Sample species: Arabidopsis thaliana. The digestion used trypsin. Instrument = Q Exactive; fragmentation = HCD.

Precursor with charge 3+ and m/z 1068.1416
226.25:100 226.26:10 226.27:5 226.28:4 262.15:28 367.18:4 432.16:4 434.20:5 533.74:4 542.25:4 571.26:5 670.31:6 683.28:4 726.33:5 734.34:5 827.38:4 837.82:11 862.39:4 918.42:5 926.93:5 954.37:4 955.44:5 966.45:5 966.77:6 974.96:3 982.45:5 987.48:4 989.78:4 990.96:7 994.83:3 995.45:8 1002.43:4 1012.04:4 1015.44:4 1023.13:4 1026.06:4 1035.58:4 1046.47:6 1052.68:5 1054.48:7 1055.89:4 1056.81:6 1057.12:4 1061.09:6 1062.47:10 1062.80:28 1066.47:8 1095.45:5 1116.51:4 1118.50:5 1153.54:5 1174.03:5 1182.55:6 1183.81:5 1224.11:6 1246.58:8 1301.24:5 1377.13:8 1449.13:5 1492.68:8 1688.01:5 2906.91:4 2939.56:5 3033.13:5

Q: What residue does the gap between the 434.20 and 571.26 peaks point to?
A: The two peaks differ by 137.06; this matches histidine (H), residue mass 137.06.

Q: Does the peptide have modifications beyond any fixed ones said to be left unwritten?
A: Yes; deamidation on N26.

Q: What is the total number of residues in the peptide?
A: 28 residues in total.

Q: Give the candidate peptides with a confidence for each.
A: SMSGSGGFQQQQQQQQQQQQQQQHGN[Deamidated]SR
Confidence: very strong

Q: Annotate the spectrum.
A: 262.15 [y2] | 432.16 [b5-H2O] | 434.20 [y4] | 533.74 [y9-NH3 2+] | 542.25 [y9 2+] | 571.26 [y5] | 670.31 [y11 2+] | 734.34 [y12 2+] | 827.38 [y7] | 862.39 [y14 2+] | 955.44 [y8] | 995.45 [y26 3+] | 1054.48 [y17 2+] | 1062.47 [p-NH3 3+] | 1062.80 [p-NH3 3+ isotope] | 1066.47 [y9-NH3] | 1095.45 [b11] | 1118.50 [y18 2+] | 1174.03 [y19-NH3 2+] | 1182.55 [y19 2+] | 1246.58 [y20 2+] | 1377.13 [y23 2+] | 1449.13 [y25 2+] | 1492.68 [y26 2+]